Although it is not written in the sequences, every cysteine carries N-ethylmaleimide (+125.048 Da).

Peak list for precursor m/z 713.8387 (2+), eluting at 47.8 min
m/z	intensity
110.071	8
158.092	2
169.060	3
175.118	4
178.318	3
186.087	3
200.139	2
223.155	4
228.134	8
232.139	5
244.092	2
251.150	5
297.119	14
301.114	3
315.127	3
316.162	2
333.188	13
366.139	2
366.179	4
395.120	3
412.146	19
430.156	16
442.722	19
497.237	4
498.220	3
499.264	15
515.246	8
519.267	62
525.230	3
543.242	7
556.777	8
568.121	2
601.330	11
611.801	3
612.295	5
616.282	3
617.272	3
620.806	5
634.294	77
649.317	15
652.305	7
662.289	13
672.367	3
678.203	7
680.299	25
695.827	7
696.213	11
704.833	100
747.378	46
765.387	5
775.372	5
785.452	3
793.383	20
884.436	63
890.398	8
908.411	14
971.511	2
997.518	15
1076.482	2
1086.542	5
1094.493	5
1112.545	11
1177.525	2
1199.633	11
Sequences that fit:
1. EGQDIHIN[Deamidated]WTGR: secure, 99%
Modifications: deamidation on N8; Molecular formula: C61H91N19O21; Precursor error: -0.6 ppm; Share of listed intensity explained: 89%; Cleavages seen: 11 of 11
Peak labels: 110.071 -> immonium H, 158.092 -> y1-NH3, 169.060 -> b2-H2O, 175.118 -> y1, 186.087 -> int. GQ, 223.155 -> int. IH-CO, 232.139 -> y2, 244.092 -> int. QD, 251.150 -> int. IH, 297.119 -> b3-H2O, 301.114 -> int. GQD, 315.127 -> b3, 316.162 -> y3-NH3, 333.188 -> y3, 366.179 -> int. DIH, 412.146 -> b4-H2O, 430.156 -> b4, 442.722 -> y7 2+, 499.264 -> y8 2+, 515.246 -> a5, 519.267 -> y4, 525.230 -> b5-H2O, 543.242 -> b5, 556.777 -> y9 2+, 611.801 -> y10-H2O 2+, 612.295 -> y10-NH3 2+, 616.282 -> y5-H2O, 617.272 -> y5-NH3, 620.806 -> y10 2+, 634.294 -> y5, 649.317 -> y11 2+, 652.305 -> a6, 662.289 -> b6-H2O, 680.299 -> b6, 704.833 -> precursor-H2O 2+, 747.378 -> y6, 765.387 -> a7, 775.372 -> b7-H2O, 793.383 -> b7, 884.436 -> y7, 890.398 -> b8-H2O, 908.411 -> b8, 997.518 -> y8, 1076.482 -> b9-H2O, 1094.493 -> b9, 1112.545 -> y9, 1177.525 -> b10-H2O

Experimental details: Species in the dataset: Yarrowia lipolytica and Rhodotorula toruloides. Experimental condition: strain: IFO0880; material: cells; method: label-free data-dependent acquisition, Orbitrap Fusion Lumos. enzyme=trypsin. These are HCD spectra.